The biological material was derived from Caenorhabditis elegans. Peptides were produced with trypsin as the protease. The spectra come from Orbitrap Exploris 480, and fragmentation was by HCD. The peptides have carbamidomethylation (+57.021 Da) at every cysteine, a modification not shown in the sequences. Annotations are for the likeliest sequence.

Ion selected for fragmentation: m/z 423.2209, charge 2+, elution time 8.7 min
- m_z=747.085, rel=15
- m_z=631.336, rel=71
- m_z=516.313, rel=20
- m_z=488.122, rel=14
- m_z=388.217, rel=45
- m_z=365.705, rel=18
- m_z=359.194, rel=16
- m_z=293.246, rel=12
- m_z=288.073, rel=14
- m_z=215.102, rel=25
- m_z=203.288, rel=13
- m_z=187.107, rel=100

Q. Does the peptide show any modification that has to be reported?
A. No.

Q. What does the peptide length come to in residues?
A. 8 amino acid residues.

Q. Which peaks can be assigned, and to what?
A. y4 = 388.22, y5 +K = 516.31, y6 +D = 631.34, y7^2 +V = 365.71, b2 +DV = 215.10, a2 = 187.11

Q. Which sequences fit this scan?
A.
1) DVDKPGSK (99%)

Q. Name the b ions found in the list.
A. b2.

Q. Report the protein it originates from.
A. Large ribosomal subunit protein uL3 (rpl-3, P50880), residues 59 to 66.